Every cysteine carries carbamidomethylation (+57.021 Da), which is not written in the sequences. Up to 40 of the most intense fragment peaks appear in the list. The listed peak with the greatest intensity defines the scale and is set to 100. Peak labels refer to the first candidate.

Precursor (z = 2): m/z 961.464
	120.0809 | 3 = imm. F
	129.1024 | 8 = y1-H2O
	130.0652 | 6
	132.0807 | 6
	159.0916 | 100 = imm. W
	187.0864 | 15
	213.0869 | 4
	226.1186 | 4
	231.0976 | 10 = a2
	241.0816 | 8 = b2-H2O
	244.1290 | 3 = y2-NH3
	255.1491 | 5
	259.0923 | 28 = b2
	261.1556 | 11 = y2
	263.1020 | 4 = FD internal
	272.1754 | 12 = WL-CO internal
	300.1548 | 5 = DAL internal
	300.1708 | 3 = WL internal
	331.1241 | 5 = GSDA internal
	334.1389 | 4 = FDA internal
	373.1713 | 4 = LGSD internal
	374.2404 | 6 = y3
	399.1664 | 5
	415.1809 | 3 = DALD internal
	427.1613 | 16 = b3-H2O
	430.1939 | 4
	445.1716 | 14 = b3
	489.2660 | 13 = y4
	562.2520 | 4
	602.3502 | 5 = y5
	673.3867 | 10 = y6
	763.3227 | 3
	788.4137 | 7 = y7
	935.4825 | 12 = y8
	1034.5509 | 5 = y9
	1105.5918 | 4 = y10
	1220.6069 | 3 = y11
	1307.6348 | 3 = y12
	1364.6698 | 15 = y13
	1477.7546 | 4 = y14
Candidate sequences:
1. EEWLGSDAVFDALDLNK	firm, 99%
Modified residues: none | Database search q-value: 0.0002 | Order not fixed by the main ion series: N16-K17

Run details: In terms of species, the sample is from Synechococcus elongatus PCC 7942 = FACHB-805. Recorded for this sample: strain: PCC 7942; material: isolated thylakoid membranes; genotype: wild type; medium: BG11; treatment: growth light (40 µmol photons m-2 s-1); time: 14 days. Peptides were generated by digestion with trypsin. MS/MS acquired on Q Exactive.